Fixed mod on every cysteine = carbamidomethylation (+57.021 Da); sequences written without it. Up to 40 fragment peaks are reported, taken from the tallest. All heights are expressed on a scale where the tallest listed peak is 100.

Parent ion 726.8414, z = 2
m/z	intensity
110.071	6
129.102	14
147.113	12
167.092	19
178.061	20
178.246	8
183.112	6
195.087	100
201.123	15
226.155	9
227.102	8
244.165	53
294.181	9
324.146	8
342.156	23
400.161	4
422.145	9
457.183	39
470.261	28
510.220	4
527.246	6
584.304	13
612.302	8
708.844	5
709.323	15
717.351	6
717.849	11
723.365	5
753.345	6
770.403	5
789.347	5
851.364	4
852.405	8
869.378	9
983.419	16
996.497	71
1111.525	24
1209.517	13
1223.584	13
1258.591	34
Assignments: imm. H 110.071; y1-H2O+ 129.102; y1+ 147.113; a2+ 167.092; b2+ 195.087; y2-H2O+ 226.155; int PE 227.102; y2+ 244.165; b3-H2O+ 324.146; b3+ 342.156; int HFD 400.161; b4+ 457.183; y4+ 470.261; int PESVN 527.246; y5+ 584.304; y7+ 770.403; b8-H2O+ 851.364; b8+ 869.378; b9+ 983.419; y9+ 996.497; y10+ 1111.525; b11+ 1209.517; y11+ 1258.591
Candidate: GHFDPESVNPEPK, probability 0.99
Modified residues: none
Elemental formula: C64H93N17O22
Share of listed intensity explained: 77%
Bond coverage: 8 of 12
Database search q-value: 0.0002
Termini: one end was not made by the enzyme

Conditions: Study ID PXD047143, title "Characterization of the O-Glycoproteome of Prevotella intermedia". The origin of the sample is Prevotella intermedia ATCC 25611 = DSM 20706. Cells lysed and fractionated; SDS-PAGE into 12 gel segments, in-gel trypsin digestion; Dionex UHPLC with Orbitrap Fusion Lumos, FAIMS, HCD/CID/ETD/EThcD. Conditions of this sample: strain: ATCC 25611. Cleavage enzyme: trypsin. Mass spectrometer: Orbitrap Fusion Lumos.